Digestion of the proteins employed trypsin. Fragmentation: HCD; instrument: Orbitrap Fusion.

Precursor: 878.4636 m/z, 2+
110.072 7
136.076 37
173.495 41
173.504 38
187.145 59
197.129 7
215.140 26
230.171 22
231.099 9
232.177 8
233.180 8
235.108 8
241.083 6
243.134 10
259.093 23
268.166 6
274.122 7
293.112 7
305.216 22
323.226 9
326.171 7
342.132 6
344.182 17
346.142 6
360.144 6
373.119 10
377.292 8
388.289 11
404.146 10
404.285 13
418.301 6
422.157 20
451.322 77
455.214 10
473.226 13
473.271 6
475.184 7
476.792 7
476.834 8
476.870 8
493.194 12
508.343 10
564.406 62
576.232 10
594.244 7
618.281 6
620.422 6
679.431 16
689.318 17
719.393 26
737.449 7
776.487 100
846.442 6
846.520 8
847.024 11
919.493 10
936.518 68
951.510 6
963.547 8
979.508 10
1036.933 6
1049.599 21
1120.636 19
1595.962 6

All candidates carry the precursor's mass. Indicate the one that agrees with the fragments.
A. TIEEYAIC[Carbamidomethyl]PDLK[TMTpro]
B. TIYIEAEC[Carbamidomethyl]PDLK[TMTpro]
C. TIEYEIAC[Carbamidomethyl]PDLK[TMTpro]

A
Matches among the b and y ions: 10 for A, 6 for B and 8 for C.

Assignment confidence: 99%
Peaks accounted for:
y1: 451.322
y2: 564.406
y3: 679.431
y4: 776.487
y5: 936.518
y6: 1049.599
y7: 1120.636
b2: 215.140
b3: 344.182
b4: 473.226
y5-NH3: 919.493
b2-H2O: 197.129
b3-H2O: 326.171
b4-H2O: 455.214
b5-H2O: 618.281
b6-H2O: 689.318
a2: 187.145
internal-EE-CO: 231.099
internal-YA: 235.108
internal-EE-H2O: 241.083
internal-IE: 243.134
internal-EE: 259.093
internal-IC[Carbamidomethyl]: 274.122
internal-EY: 293.112
internal-C[Carbamidomethyl]PD: 373.119
internal-EEY-H2O: 404.146
internal-EEY: 422.157
internal-EEYA: 493.194
imm Y: 136.076
intact tag: 305.216